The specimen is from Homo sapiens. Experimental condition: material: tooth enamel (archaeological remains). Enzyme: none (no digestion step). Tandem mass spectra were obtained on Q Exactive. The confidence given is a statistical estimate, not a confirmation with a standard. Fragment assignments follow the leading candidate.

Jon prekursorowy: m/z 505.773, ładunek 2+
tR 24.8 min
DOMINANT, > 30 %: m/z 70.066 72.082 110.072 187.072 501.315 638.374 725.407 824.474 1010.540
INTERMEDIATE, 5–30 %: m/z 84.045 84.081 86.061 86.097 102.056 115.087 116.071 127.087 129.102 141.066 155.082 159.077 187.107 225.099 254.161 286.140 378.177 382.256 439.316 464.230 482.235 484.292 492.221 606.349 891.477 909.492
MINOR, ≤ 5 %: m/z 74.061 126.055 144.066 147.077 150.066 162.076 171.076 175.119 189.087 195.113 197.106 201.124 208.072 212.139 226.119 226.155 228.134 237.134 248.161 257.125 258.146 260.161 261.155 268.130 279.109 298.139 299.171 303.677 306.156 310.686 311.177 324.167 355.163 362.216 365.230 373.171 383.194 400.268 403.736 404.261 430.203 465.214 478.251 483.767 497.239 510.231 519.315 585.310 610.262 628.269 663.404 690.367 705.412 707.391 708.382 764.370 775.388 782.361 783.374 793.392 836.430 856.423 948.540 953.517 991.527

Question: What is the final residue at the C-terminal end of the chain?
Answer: Threonine (T).

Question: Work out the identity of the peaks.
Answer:
70.066	imm. P
72.082	imm. V
74.061	imm. T
84.045	imm. E-H2O
84.081	imm. K-NH3
102.056	y1-H2O
110.072	imm. H
159.077	a2
187.072	b2
187.107	int VS
225.099	int SH
248.161	y2
254.161	int PR
258.146	a3
268.130	b3-H2O
286.140	b3
306.156	int VSH-H2O
310.686	y5-H2O 2+
311.177	y5-NH3 2+
324.167	int VSH
355.163	b4-H2O
373.171	b4
382.256	int PRK
403.736	y7-H2O 2+
404.261	y3
478.251	int SHPR
482.235	a5
484.292	y4-NH3
492.221	b5-H2O
501.315	y4
510.231	b5
519.315	int HPRK
638.374	y5
707.391	y6-H2O
708.382	y6-NH3
725.407	y6
824.474	y7
891.477	b8
953.517	y8
1010.540	prec

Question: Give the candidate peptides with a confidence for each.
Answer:
#1 GEVSHPRKT [0.99]